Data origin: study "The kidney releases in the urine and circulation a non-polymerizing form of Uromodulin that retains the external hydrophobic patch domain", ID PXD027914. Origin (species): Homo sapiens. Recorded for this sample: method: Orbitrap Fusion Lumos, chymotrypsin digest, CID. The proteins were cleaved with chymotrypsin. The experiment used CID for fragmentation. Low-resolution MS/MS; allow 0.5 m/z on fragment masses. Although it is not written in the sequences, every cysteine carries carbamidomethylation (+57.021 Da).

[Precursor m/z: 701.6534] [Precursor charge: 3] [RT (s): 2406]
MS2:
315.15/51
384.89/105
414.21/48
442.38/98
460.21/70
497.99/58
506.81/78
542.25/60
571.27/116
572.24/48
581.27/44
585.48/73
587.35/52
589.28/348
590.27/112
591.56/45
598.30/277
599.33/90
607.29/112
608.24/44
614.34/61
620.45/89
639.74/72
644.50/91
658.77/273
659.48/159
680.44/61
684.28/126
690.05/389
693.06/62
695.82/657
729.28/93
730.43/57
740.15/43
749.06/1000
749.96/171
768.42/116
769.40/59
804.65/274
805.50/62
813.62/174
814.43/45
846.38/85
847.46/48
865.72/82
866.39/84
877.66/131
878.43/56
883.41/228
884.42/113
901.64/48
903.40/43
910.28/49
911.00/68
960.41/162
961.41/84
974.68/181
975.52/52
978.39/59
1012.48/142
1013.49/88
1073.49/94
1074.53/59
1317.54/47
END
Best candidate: EGYKEPCGGLEDAVNEAKH
ID confidence: confident, 99%
Runners-up: none
Chemical formula: C88H135N25O33S
Precursor error: +0.4 ppm
Intensity explained: 67%
Bond coverage: 11 of 18
Source protein: Collagen alpha-1(VI) chain (COL6A1, P12109)
Location: 163-181
Taxon: Homo sapiens
Residues whose order the peaks leave open: G2-Y3, P6-C7, A13-V14, N15-K18
Ion assignments: 384.89 y7++ | 442.38 y8++ | 460.21 b4-H2O+ | 506.81 y9++ | 581.27 y5-NH3+ | 589.28 b5-H2O+ | 598.30 y5+ | 599.33 y5+ isotope | 607.29 b5+ | 608.24 b5+ isotope | 620.45 y12++ | 658.77 y18+++ | 659.48 b12-H2O++ | 680.44 y6-NH3+ | 695.82 prec-H2O+++ | 749.06 y14++ | 768.42 y7+ | 769.40 y7+ isotope | 813.62 y15++ | 846.38 b7-H2O+ | 847.46 b7-H2O+ isotope | 877.66 y16++ | 883.41 y8+ | 884.42 y8+ isotope | 903.40 b8-H2O+ | 960.41 b9-H2O+ | 961.41 b9-H2O+ isotope | 974.68 b18++ | 978.39 b9+ | 1012.48 y9+ | 1013.49 y9+ isotope | 1073.49 b10-H2O+ | 1074.53 b10-H2O+ isotope | 1317.54 b12-H2O+